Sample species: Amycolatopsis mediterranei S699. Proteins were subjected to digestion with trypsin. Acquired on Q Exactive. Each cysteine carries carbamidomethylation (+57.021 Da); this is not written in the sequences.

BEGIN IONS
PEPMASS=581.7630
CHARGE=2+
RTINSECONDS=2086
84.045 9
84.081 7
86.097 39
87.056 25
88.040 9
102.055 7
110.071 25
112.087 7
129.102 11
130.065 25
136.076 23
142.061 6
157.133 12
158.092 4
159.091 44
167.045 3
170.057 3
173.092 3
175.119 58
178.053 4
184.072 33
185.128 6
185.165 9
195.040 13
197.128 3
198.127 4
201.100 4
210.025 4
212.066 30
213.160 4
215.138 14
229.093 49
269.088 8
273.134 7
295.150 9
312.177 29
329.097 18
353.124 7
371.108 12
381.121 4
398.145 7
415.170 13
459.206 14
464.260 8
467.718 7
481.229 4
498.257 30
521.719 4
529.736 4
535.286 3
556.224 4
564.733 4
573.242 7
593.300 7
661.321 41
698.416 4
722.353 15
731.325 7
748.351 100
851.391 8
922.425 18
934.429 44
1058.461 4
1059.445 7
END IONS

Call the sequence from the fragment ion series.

For the precursor at m/z 581.7630 in charge state 2+, the neutral mass is 1161.511 Da.

Stepping through the y ions from the C-terminus, beginning from water plus a proton (19.018):
y1 175.119: +156.101 = R
y2 312.177: +137.058 = H
y3 498.257: +186.080 = W
y4 661.321: +163.064 = Y
y5 748.351: +87.030 = S
y6 934.429: +186.078 = W
End of the y ladder to MH+: 228.09 = possibly M + P, or N + N (order not shown)

In the b series, reading runs from the N-terminus and begins at a proton (1.007):
b2 229.093: +228.086 = possibly M + P, or N + N (order not shown)
b3 415.170: +186.077 = W

What the steps support is [228.086]WSYWHR; they leave the rest open.

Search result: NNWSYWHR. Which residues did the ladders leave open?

NN weighs 228.086, for the gap of 228.086.
Peptide mass: 1161.510 Da (calculated).

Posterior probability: 0.99
Matched peaks:
748.351  y_5
175.119  y_1
229.093  b_2
159.091  imm W
934.429  y_6
661.321  y_4
498.257  y_3
212.066  b_2-NH3
312.177  y_2
110.071  imm H
87.056  a_1
136.076  imm Y
459.206  y_6-NH3^2
415.170  b_3
295.150  y_2-NH3
112.087  imm R-NH3
467.718  y_6^2
398.145  b_3-NH3
573.242  parent-NH3^2
731.325  y_5-NH3
481.229  y_3-NH3
158.092  y_1-NH3
201.100  a_2